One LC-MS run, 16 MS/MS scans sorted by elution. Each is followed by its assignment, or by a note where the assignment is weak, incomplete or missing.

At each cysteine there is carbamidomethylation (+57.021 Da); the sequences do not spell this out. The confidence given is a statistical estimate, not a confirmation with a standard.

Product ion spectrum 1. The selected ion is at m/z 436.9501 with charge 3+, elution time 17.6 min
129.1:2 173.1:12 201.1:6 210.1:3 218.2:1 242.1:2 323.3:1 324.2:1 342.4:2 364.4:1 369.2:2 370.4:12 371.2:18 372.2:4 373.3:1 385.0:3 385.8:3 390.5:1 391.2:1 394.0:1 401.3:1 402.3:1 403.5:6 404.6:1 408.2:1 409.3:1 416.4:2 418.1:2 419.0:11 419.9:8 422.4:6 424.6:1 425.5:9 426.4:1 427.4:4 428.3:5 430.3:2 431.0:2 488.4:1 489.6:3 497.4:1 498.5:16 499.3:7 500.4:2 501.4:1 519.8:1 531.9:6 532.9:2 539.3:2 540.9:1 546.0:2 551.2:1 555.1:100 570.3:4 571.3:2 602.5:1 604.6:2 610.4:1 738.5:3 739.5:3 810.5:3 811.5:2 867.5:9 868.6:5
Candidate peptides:
- TVIKPSLAKPVR (0.99)
Error: -0.3 ppm
Peak annotations: 173.1 a2, 201.1 b2, 342.4 y6(2+), 370.4 b7(2+), 371.2 y3, 372.2 y3 isotope, 385.8 y7(2+), 425.5 y8-H2O(2+), 431.0 precursor-H2O(3+), 498.5 y9(2+), 555.1 y10(2+), 570.3 y5, 571.3 y5 isotope, 604.6 y11(2+), 739.5 b7, 810.5 b8, 811.5 b8 isotope, 867.5 y8, 868.6 y8 isotope

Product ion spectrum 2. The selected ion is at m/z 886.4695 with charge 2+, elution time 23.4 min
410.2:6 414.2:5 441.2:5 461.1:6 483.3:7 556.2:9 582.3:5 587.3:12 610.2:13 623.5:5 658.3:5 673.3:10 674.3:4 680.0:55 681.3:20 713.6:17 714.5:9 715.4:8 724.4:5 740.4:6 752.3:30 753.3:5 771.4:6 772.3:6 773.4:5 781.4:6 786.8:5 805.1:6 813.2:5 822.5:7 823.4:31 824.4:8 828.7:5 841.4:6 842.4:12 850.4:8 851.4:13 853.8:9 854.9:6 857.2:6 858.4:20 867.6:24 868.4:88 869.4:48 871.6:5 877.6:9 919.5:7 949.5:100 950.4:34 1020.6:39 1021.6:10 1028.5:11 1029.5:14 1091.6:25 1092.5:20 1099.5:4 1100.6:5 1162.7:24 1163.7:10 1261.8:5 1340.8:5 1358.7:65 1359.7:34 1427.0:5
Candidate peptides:
- AEAAAPVAAAPATPHAEVK (0.99)
Error: -1.1 ppm
Peak annotations: 414.2 b5, 483.3 a6, 582.3 a7, 610.2 b7, 680.0 y14(2+), 681.3 b8, 724.4 a9, 752.3 b9, 753.3 b9 isotope, 781.4 y7, 823.4 b10, 824.4 b10 isotope, 877.6 precursor-H2O(2+), 949.5 y9, 950.4 y9 isotope, 1020.6 y10, 1021.6 y10 isotope, 1091.6 y11, 1162.7 y12, 1163.7 y12 isotope, 1261.8 y13, 1340.8 y14-H2O, 1358.7 y14, 1359.7 y14 isotope

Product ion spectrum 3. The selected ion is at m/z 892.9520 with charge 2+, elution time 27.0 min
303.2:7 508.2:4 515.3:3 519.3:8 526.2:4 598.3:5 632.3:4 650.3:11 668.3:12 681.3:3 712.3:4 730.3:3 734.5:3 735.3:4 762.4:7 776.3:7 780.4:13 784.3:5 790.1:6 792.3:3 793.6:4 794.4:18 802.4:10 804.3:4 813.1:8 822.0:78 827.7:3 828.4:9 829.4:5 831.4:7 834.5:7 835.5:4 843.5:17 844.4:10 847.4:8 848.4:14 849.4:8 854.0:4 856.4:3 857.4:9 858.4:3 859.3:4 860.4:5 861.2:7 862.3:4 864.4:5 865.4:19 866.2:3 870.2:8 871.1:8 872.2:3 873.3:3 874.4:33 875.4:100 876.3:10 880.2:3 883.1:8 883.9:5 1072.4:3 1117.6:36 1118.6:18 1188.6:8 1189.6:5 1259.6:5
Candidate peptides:
- AAPGTGAAAPGAGAQLSM[Oxidation]AAK (0.55)
- AAPGTGAAAP[Oxidation]GAGAQLSMAAK (0.35)
The site of the modification is ambiguous.
Peak annotations (first sequence): 508.2 b7-H2O, 526.2 b7, 650.3 b9-H2O, 668.3 b9, 794.4 a11, 804.3 b11-H2O, 813.1 y19-H2O(2+), 822.0 y19(2+), 857.4 y20(2+), 865.4 a12, 874.4 y9-H2O, 875.4 b12-H2O or y9-NH3, 1117.6 y12, 1118.6 y12 isotope, 1188.6 y13, 1189.6 y13 isotope, 1259.6 y14

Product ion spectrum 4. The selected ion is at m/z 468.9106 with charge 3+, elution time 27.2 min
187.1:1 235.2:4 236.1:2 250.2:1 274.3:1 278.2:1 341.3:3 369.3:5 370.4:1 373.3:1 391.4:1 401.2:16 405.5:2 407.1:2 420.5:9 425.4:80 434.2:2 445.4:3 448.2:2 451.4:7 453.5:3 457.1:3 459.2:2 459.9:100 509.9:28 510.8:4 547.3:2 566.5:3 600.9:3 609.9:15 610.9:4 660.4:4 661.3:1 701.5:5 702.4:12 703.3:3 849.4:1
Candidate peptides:
- ADSIIKDCEVVR (0.90)
Error: +1.5 ppm
Peak annotations: 369.3 b4-H2O, 370.4 b4-H2O isotope, 453.5 y7(2+), 509.9 y8(2+), 600.9 y10-H2O(2+), 609.9 y10(2+)

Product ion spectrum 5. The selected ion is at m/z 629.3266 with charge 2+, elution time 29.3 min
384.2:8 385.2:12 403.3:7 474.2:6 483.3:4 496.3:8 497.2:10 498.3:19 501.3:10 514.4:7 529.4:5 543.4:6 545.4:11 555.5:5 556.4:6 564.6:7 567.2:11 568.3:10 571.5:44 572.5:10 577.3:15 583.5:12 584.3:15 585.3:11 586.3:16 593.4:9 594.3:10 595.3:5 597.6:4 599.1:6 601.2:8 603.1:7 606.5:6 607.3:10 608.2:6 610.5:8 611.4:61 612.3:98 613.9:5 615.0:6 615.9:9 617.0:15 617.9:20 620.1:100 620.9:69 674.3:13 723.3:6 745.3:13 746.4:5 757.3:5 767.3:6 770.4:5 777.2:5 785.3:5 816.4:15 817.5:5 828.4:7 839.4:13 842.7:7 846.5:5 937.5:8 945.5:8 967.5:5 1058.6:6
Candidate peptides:
- QALEAAEAAEVR (0.99)
Error: +2.0 ppm
Peak annotations: 385.2 y3-H2O, 403.3 y3, 474.2 y4, 496.3 b5-NH3, 545.4 y5, 567.2 b6-NH3, 584.3 b6, 620.1 precursor-H2O(2+), 674.3 y6, 745.3 y7, 746.4 y7 isotope, 767.3 b8-NH3, 816.4 y8, 817.5 y8 isotope, 945.5 y9, 967.5 b10-NH3, 1058.6 y10

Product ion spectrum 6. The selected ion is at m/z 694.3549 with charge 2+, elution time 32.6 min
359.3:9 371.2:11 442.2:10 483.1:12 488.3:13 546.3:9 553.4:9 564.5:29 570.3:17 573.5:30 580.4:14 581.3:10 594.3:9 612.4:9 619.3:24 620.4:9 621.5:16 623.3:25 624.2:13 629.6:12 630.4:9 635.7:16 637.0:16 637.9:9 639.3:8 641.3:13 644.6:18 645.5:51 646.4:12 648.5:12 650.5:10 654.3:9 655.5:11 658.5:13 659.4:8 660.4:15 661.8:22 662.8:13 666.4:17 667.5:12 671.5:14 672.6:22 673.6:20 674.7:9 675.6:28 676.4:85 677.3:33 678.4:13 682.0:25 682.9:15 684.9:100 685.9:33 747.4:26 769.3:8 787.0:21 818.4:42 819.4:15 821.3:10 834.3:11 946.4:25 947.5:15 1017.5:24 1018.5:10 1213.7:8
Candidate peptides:
- LEQAQAQMEALR (0.99)
Error: +1.9 ppm
Peak annotations: 359.3 y3, 371.2 b3, 442.2 b4, 488.3 y4, 553.4 b5-NH3, 570.3 b5, 573.5 y10(2+), 619.3 y5, 620.4 y5 isotope, 623.3 b6-H2O, 624.2 b6-H2O isotope, 641.3 b6, 684.9 precursor-H2O(2+), 747.4 y6, 769.3 b7, 818.4 y7, 819.4 y7 isotope, 946.4 y8, 947.5 y8 isotope, 1017.5 y9, 1018.5 y9 isotope, 1213.7 b11

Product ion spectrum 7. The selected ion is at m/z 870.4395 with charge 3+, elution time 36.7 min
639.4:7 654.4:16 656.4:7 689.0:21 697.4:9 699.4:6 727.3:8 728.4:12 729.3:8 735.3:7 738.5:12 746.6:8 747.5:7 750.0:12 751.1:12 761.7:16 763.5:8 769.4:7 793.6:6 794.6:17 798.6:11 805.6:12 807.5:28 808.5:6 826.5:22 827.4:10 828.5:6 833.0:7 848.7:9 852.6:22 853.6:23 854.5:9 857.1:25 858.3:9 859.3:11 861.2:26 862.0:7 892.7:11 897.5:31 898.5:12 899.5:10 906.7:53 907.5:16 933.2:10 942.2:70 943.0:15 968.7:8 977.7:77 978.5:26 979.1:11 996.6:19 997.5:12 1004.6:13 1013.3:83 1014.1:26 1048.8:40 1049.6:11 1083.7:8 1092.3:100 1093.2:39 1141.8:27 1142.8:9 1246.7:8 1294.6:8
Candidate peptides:
- LDVVSAAAASPEHDHLVAGDTAGHLR (0.99)
Error: -1.0 ppm
Peak annotations: 654.4 y6, 656.4 b7, 727.3 b8, 750.0 y14(2+), 761.7 y23(3+), 769.4 y7, 794.6 y24(3+), 798.6 b9 or b16-H2O(2+), 807.5 b16(2+), 826.5 y8, 827.4 y8 isotope, 833.0 y25(3+), 857.1 b17(2+), 892.7 b18(2+), 897.5 y9, 898.5 y9 isotope, 906.7 y17(2+), 942.2 y18(2+), 968.7 y19-H2O(2+), 977.7 y19(2+), 996.6 y10, 997.5 y10 isotope, 1013.3 y20(2+), 1048.8 y21(2+), 1092.3 y22(2+), 1141.8 y23(2+), 1246.7 y12

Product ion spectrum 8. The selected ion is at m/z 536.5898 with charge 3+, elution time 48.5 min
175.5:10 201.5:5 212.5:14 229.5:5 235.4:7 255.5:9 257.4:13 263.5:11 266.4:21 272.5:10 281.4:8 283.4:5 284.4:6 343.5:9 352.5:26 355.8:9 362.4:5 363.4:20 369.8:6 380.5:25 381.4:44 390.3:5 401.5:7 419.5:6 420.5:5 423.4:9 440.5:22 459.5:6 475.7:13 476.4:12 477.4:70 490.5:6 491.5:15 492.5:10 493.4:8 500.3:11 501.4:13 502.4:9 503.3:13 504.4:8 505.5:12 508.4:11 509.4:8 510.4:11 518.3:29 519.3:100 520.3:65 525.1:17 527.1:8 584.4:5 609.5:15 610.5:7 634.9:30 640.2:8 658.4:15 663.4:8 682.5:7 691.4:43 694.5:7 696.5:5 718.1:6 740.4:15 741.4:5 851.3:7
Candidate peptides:
- NCDPNGPLMVYISK (0.90)
Error: -0.5 ppm
Peak annotations: 390.3 b3, 475.7 y8(2+), 500.3 b9(2+), 510.4 y4, 609.5 y5, 610.5 y5 isotope, 640.2 b6-H2O, 658.4 b6 or y12-H2O(2+), 740.4 y6, 741.4 y6 isotope

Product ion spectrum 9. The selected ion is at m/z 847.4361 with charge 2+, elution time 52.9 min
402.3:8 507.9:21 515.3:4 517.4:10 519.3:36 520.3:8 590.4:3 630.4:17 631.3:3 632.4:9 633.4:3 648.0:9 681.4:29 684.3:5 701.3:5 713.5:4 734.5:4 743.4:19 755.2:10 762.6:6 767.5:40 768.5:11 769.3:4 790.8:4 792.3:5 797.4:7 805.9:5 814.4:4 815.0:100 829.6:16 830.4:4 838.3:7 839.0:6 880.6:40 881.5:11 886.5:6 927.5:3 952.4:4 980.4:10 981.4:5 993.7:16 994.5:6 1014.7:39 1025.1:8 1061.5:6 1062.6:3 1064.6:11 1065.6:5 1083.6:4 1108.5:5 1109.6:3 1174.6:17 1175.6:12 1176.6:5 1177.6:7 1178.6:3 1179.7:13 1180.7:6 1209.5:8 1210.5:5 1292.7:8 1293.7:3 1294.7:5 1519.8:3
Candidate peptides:
- LGNDDWILHLDNLR (0.99)
Error: -0.4 ppm
Peak annotations: 402.3 y3, 515.3 b5, 517.4 y4, 590.4 y9(2+), 630.4 y5, 631.3 y5 isotope, 648.0 y10(2+), 684.3 b6-NH3, 701.3 b6, 762.6 y12(2+), 767.5 y6, 768.5 y6 isotope, 797.4 b7-NH3, 814.4 b7, 880.6 y7, 881.5 y7 isotope, 927.5 b8, 993.7 y8, 994.5 y8 isotope, 1064.6 b9, 1065.6 b9 isotope, 1177.6 b10, 1178.6 b10 isotope, 1179.7 y9, 1180.7 y9 isotope, 1292.7 b11, 1293.7 b11 isotope, 1294.7 y10, 1519.8 b13

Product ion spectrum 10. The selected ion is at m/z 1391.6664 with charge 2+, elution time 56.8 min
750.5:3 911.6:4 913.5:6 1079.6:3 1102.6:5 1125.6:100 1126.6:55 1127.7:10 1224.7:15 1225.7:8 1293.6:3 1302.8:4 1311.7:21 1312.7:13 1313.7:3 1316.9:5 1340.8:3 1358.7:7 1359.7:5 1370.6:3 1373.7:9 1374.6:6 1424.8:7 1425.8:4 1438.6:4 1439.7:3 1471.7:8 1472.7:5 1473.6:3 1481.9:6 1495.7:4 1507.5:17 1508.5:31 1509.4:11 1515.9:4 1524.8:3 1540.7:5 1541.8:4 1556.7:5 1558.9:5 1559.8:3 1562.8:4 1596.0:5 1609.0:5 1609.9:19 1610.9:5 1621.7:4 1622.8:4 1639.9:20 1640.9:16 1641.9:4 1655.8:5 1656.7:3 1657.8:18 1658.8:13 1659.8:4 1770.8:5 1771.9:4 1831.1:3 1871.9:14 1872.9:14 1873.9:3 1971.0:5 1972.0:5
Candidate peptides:
- IAEAEGGIAVTDCALSVPDYFVEAER (0.90)
Error: +0.5 ppm
Peak annotations: 750.5 y6, 911.6 b10, 913.5 y7, 1125.6 y9, 1126.6 y9 isotope, 1127.7 b12, 1224.7 y10, 1225.7 y10 isotope, 1293.6 y11-H2O, 1311.7 y11, 1312.7 y11 isotope, 1340.8 b14-H2O, 1358.7 b14, 1359.7 b14 isotope, 1424.8 y12, 1425.8 y12 isotope, 1471.7 b15, 1472.7 b15 isotope, 1495.7 y13, 1558.9 b16, 1559.8 b16 isotope, 1639.9 b17-H2O, 1640.9 b17-H2O isotope, 1655.8 y14, 1656.7 y14 isotope, 1657.8 b17, 1658.8 b17 isotope, 1770.8 y15, 1771.9 y15 isotope, 1871.9 y16, 1872.9 y16 isotope, 1971.0 y17, 1972.0 y17 isotope

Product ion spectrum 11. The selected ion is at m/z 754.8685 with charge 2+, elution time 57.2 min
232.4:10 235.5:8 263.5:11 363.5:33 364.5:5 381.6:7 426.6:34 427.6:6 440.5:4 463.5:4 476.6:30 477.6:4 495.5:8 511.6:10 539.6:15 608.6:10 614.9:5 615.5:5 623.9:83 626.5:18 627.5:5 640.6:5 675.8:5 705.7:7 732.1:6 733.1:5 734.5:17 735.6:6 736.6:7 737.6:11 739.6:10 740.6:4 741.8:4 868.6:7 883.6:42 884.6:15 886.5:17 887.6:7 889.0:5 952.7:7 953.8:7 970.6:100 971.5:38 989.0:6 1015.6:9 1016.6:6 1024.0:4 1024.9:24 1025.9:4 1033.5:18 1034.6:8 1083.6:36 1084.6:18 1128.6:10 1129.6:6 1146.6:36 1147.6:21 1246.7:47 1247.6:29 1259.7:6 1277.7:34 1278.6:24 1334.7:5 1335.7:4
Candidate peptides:
- VYYLSMEFLMGR (0.99)
Error: +1.4 ppm
Peak annotations: 232.4 y2, 235.5 a2, 263.5 b2, 363.5 y3, 364.5 y3 isotope, 426.6 b3, 427.6 b3 isotope, 476.6 y4, 477.6 y4 isotope, 511.6 a4, 539.6 b4, 608.6 b5-H2O, 623.9 y10(2+), 626.5 b5, 627.5 b5 isotope, 705.7 y11(2+), 734.5 y6-H2O, 739.6 b6-H2O, 740.6 b6-H2O isotope, 868.6 b7-H2O, 883.6 y7, 884.6 y7 isotope, 886.5 b7, 887.6 b7 isotope, 952.7 y8-H2O, 970.6 y8, 971.5 y8 isotope, 1015.6 b8-H2O, 1016.6 b8-H2O isotope, 1033.5 b8, 1034.6 b8 isotope, 1083.6 y9, 1084.6 y9 isotope, 1128.6 b9-H2O, 1129.6 b9-H2O isotope, 1146.6 b9, 1147.6 b9 isotope, 1246.7 y10, 1247.6 y10 isotope, 1259.7 b10-H2O, 1277.7 b10, 1278.6 b10 isotope, 1334.7 b11, 1335.7 b11 isotope

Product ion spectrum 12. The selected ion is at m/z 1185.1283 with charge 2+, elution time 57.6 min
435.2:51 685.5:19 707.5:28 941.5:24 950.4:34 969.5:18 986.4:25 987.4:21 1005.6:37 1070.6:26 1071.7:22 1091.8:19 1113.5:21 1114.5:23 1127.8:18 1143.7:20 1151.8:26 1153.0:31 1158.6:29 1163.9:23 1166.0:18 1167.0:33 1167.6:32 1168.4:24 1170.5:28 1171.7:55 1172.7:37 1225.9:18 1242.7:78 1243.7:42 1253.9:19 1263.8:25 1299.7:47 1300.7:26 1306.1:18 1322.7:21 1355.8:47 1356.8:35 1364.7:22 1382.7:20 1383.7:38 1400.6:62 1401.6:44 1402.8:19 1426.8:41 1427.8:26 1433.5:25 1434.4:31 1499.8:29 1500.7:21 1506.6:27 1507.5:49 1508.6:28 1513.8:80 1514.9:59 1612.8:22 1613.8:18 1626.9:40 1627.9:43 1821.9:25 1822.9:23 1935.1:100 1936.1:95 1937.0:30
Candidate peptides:
- SLSALGDVISALATEQQHIPYR (0.99)
Error: +1.4 ppm
Peak annotations: 435.2 y3, 685.5 y5, 941.5 y7, 1070.6 y8, 1071.7 y8 isotope, 1127.8 b12, 1171.7 y9, 1172.7 y9 isotope, 1242.7 y10, 1243.7 y10 isotope, 1299.7 b14, 1300.7 b14 isotope, 1355.8 y11, 1356.8 y11 isotope, 1426.8 y12, 1427.8 y12 isotope, 1513.8 y13, 1514.9 y13 isotope, 1626.9 y14, 1627.9 y14 isotope, 1821.9 b18, 1822.9 b18 isotope, 1935.1 b19, 1936.1 b19 isotope

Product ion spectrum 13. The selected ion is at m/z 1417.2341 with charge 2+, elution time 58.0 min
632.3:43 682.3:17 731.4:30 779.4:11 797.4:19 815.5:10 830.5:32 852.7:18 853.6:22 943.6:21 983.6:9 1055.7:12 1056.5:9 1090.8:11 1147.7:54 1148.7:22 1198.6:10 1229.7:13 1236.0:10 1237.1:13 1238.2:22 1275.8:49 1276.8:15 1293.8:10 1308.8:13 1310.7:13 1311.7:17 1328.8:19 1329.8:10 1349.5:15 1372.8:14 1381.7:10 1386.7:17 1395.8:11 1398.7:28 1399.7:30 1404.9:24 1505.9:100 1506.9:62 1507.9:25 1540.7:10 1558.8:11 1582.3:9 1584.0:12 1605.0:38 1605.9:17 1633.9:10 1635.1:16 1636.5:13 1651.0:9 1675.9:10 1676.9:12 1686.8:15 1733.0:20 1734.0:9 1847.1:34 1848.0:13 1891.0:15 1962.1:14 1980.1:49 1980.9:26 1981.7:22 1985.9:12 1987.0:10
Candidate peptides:
- VLDDATTVGDNQVTEQGFIVVFIQPK (0.99)
Error: -0.3 ppm
Peak annotations: 632.3 y5, 731.4 y6, 797.4 b8-H2O, 815.5 b8, 830.5 y7, 943.6 y8, 1090.8 y9, 1147.7 y10, 1148.7 y10 isotope, 1229.7 b12, 1275.8 y11, 1276.8 y11 isotope, 1310.7 b13-H2O, 1311.7 b13-NH3, 1404.9 y12, 1505.9 y13, 1506.9 y13 isotope, 1540.7 b15-H2O, 1558.8 b15, 1605.0 y14, 1605.9 y14 isotope, 1686.8 b16, 1733.0 y15, 1734.0 y15 isotope, 1847.1 y16, 1848.0 y16 isotope, 1891.0 b18, 1962.1 y17

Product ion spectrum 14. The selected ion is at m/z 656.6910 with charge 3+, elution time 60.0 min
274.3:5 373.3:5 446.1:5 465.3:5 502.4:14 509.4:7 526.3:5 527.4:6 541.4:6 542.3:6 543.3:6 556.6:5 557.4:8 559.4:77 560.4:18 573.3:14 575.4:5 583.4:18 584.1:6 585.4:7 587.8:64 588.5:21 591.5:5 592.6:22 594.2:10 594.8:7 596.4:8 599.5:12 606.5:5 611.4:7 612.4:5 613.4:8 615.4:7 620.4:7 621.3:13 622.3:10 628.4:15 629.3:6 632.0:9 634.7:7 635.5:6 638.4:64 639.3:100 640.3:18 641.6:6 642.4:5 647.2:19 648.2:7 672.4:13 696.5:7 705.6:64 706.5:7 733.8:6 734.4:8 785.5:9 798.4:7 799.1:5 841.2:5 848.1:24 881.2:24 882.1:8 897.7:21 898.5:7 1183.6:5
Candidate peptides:
- AAHDDAVIAFTALLGEVVR (0.99)
Error: +1.8 ppm
Peak annotations: 274.3 y2, 373.3 y3, 502.4 y4, 541.4 y5-H2O, 559.4 y5, 560.4 y5 isotope, 583.4 b12-H2O(2+), 588.5 y11(2+), 592.6 b12(2+), 672.4 y6, 705.6 b14(2+), 785.5 y7, 798.4 b16(2+), 848.1 b17(2+), 897.7 b18(2+), 1183.6 b12

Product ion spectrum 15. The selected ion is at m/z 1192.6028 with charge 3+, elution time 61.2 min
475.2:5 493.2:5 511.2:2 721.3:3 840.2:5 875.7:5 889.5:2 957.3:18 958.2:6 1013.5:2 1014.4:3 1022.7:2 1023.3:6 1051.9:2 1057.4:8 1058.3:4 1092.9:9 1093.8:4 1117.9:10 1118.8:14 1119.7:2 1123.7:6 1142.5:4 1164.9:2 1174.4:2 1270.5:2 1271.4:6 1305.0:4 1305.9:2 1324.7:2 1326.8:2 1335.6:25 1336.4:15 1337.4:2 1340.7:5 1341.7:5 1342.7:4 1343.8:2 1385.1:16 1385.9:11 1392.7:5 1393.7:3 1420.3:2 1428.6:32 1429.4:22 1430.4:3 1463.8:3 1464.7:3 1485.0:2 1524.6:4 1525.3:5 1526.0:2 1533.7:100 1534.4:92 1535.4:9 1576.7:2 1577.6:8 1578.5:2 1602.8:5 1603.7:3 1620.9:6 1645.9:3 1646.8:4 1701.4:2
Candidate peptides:
- [Gln->pyro-Glu]-QPQSSPLSVEEQVASLYAGTNGYLDKLEVSQVR (0.99)
Error: +2.1 ppm
Peak annotations: 493.2 b5-H2O, 511.2 b5, 721.3 b7, 875.7 y16(2+), 889.5 b9-H2O, 957.3 y17(2+), 1013.5 y18(2+), 1057.4 y19(2+), 1092.9 y20(2+), 1335.6 y24(2+), 1385.1 y25(2+), 1392.7 b13, 1393.7 b13 isotope, 1428.6 y26(2+), 1463.8 b14, 1464.7 b14 isotope, 1485.0 y27(2+), 1533.7 y28(2+), 1701.4 b32(2+)

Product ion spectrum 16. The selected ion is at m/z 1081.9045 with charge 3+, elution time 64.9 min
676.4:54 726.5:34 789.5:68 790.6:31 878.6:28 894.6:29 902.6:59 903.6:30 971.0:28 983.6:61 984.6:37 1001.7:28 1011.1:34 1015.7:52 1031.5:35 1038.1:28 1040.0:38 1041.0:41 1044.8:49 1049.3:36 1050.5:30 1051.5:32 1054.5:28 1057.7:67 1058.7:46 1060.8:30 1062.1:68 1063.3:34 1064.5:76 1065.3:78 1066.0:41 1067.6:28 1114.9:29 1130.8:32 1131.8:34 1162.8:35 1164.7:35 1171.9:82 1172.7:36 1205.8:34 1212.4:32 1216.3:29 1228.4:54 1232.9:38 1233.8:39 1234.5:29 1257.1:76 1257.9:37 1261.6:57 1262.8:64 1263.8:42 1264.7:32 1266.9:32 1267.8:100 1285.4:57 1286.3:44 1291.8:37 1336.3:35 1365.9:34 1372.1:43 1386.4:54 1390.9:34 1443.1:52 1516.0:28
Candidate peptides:
- QNGLEAISAVFQENEVTGLDLILLTEGELK (0.90)
Error: -0.2 ppm
Peak annotations: 676.4 y6, 726.5 b7, 789.5 y7, 790.6 y7 isotope, 902.6 y8, 903.6 y8 isotope, 983.6 b10, 984.6 b10 isotope, 1015.7 y9, 1057.7 y19(2+), 1114.9 b21(2+), 1171.9 b22(2+), 1216.3 y22(2+), 1228.4 b23(2+)

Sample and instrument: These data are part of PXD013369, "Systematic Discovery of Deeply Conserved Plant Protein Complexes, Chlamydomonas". The material is from Chlamydomonas reinhardtii. Experimental condition: run type: fraction series; material: whole cells; fraction: 50. The peptides come from proteins digested with trypsin. Precursors were fragmented using CID. Expect fragment mass errors of up to 0.5 m/z.